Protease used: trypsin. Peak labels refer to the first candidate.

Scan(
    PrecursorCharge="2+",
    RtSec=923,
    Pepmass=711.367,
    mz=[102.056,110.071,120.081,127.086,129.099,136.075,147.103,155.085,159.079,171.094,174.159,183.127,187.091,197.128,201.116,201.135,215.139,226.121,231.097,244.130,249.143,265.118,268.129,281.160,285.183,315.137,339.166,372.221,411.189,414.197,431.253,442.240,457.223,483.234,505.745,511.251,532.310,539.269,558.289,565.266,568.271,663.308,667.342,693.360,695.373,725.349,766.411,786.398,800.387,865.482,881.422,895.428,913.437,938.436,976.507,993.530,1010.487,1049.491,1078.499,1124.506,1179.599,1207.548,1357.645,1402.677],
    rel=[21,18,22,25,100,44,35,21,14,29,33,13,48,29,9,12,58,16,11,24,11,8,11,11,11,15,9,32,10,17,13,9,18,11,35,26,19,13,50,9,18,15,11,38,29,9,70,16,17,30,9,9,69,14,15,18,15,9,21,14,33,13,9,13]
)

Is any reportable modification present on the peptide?
No modifications to list.

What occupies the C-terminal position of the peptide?
K = lysine.

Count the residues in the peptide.
Its length is 13 residues.

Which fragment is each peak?
y5 (532.310), y6 (695.373), y7 (766.411), y8 (865.482), y9 (993.530), y11 (1179.599), y9-NH3 (976.507), b4-H2O (411.189), a1 (102.056), a2 (215.139), internal GEQV (414.197), Imm-Y (136.075)

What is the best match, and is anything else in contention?
EIGEQVAYTGQVK, probability 99%

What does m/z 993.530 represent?
m/z: 993.530 | Ion: y9 | Description: the last 9 residues (QVAYTGQVK), charge 1+

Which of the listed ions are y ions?
y5, y6, y7, y8, y9 and y11.